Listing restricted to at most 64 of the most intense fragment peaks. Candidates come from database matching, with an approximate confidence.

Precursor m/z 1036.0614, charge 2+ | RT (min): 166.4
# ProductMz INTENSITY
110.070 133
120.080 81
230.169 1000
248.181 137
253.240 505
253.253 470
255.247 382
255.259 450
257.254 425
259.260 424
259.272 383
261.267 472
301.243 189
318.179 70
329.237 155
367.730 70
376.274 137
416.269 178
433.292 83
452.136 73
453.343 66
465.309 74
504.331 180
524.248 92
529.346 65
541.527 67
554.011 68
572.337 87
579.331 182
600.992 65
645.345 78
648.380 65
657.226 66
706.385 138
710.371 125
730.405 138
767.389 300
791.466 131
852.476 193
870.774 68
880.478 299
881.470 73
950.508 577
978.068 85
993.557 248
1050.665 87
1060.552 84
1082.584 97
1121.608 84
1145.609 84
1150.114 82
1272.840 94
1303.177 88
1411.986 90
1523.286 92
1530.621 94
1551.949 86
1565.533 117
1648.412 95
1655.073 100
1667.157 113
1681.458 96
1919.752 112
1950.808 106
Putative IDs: {"[TMT6plex]-VSYMGILQPFSDAGK[TMT6plex]": 0.99}
Elemental formula: C89[13C]8H153N19[15N]2O26S; Bonds covered: 12 of 14; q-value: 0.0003; Residues whose order the peaks leave open: P9-F10, S11-D12
Ion assignments: 120.080: F immonium; 230.169: whole tag; 301.243: a1+; 329.237: b1+; 376.274: y1+; 416.269: b2+; 433.292: y2+; 504.331: y3+; 579.331: b3+; 706.385: y5+; 710.371: b4+; 767.389: b5+; 852.476: a6+; 880.478: b6+; 950.508: y7+; 993.557: b7+; 1060.552: y8-H2O+; 1121.608: b8+

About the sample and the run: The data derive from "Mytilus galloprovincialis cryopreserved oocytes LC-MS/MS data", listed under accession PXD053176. The specimen is from Mytilus galloprovincialis. Sample details: material: oocytes; multiplexed conditions: seawater control, DMSO 1.5 M, ethylene glycol 1.5 M, each cryoprotectant with flash freezing or monitored slow freezing; fraction: 7. The protease used was trypsin. Mass spectrometer used: LTQ Orbitrap Elite.